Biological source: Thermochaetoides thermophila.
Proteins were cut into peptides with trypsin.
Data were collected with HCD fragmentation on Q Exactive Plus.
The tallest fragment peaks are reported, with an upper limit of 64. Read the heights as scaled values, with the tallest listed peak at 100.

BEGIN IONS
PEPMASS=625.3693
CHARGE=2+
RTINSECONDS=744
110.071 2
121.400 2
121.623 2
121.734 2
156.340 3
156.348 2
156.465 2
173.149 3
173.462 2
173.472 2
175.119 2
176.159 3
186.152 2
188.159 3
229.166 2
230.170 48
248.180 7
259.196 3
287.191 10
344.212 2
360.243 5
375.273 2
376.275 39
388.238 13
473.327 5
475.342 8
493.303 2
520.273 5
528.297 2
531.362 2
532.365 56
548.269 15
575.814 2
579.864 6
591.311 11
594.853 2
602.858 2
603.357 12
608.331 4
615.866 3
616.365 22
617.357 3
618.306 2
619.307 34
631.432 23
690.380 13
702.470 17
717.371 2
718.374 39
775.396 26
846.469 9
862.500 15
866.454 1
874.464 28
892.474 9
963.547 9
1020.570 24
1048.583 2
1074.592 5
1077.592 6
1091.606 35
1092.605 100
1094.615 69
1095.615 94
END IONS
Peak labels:
| m/z | ion |
|---|---|
| 376.275 | y1+ |
| 475.342 | y2+ |
| 532.365 | y3+ |
| 631.432 | y4+ |
| 702.470 | y5+ |
| 862.500 | y6+ |
| 963.547 | y7+ |
| 287.191 | b1+ |
| 388.238 | b2+ |
| 548.269 | b3+ |
| 619.307 | b4+ |
| 718.374 | b5+ |
| 775.396 | b6+ |
| 874.464 | b7+ |
| 259.196 | a1+ |
| 360.243 | a2+ |
| 520.273 | a3+ |
| 591.311 | a4+ |
| 690.380 | a5+ |
| 846.469 | a7+ |
| 616.365 | p-H2O++ |
| 230.170 | whole tag |
Shortlist:
* (+229.16)-GTC(+57.02)AVGVK(+229.16) | very strong, 99%
Formula: C48[13C]8H98N12[15N]2O15S
Monoisotopic mass: 1248.7266 Da
Mass error: -2.0 ppm
Share of listed intensity explained: 51%
Backbone bonds with an ion: 7 of 7
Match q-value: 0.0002
Organism: Chaetomium thermophilum
Precursor neutral mass: 1248.724 Da
Residues whose order the peaks leave open: none